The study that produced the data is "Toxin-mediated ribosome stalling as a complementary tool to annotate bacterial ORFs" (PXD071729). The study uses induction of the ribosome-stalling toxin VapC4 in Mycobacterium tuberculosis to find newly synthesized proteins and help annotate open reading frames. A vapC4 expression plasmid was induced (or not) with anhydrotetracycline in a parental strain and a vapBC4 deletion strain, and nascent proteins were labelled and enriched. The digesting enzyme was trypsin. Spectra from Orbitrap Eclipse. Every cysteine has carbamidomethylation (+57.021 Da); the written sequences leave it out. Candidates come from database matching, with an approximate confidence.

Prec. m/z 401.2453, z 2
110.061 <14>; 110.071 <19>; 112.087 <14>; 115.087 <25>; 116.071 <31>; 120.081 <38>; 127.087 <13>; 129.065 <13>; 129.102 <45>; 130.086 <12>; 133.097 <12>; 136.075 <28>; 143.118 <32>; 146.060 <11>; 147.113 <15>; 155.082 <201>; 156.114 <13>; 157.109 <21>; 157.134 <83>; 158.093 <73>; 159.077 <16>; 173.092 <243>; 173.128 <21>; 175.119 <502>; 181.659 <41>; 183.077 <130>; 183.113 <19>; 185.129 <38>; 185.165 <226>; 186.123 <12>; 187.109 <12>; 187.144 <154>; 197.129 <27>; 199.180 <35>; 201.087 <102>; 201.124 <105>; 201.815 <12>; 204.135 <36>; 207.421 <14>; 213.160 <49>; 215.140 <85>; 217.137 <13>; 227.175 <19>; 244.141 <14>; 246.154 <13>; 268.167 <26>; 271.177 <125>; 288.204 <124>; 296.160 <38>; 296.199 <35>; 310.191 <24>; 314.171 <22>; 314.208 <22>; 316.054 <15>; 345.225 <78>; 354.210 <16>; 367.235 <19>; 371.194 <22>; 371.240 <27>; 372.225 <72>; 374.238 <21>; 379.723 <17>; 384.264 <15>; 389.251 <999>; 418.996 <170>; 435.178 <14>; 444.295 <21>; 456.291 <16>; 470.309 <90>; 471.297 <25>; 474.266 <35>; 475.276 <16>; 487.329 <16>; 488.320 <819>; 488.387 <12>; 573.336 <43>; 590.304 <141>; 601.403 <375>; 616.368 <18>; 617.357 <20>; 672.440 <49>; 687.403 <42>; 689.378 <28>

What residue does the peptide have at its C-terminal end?
It is arginine (R).

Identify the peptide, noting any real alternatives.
{"EALVTIR": 0.99}

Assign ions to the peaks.
immonium R-NH3 = 112.087; y1-H2O = 157.109; int AL-CO = 157.134; y1-NH3 = 158.093; a2 = 173.092; int VT-CO = 173.128; y1 = 175.119; b2-H2O = 183.077; int VT-H2O = 183.113; int AL = 185.129; int LV-CO = 185.165; int TI-CO = 187.144; int TI-H2O = 197.129; b2 = 201.087; int VT = 201.124; int LV = 213.160; int TI = 215.140; y2-NH3 = 271.177; y2 = 288.204; b3-H2O = 296.160; int LVT-H2O = 296.199; b3 = 314.171; int LVT = 314.208; y3-H2O = 371.240; y3-NH3 = 372.225; y3 = 389.251; y4-H2O = 470.309; y4-NH3 = 471.297; y4 = 488.320; y5 = 601.403; y6 = 672.440

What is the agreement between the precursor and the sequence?
That is an error of +0.6 ppm, since the calculated m/z is 401.2451.

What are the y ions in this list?
y1, y2, y3, y4, y5 and y6.

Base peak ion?
m/z 389.251 is due to y3, that is, the last 3 residues (TIR), charge 1+.

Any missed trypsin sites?
No missed cleavages.